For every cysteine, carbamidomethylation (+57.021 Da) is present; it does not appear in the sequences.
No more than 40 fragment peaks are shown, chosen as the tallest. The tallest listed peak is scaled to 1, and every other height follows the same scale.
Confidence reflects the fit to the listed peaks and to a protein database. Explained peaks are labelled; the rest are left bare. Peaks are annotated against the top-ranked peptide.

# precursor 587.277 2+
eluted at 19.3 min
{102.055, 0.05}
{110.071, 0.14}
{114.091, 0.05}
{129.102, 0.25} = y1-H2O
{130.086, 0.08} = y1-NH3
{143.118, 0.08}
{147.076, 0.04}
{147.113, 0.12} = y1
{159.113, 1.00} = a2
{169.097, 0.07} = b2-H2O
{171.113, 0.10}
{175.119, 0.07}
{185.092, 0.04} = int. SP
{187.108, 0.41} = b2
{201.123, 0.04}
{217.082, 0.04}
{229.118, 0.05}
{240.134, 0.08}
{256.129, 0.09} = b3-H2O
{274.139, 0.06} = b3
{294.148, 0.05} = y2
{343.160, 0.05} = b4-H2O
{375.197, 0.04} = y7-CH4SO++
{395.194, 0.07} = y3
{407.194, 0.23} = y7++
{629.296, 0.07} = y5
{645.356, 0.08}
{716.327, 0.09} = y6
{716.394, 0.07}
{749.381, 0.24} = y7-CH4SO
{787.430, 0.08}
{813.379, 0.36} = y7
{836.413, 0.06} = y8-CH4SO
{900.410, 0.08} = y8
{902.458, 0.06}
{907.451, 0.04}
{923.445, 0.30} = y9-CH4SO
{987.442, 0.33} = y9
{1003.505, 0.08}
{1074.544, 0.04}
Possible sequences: {"SVSSPSSFTM[+15.9949]K": "very high, 99%"}
Modifications: oxidation on M10
Molecular formula: C49H80N12O19S
Species: Homo sapiens
Measured neutral mass: 1172.539 Da

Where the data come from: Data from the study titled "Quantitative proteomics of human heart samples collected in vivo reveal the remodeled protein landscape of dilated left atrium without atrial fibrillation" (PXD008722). The sample was taken from Homo sapiens. Experimental condition: material: right atrium biopsy; clinical group: mitral valve regurgitation; fraction: 11. Digested with trypsin. The spectra come from Q Exactive, and fragmentation was by HCD.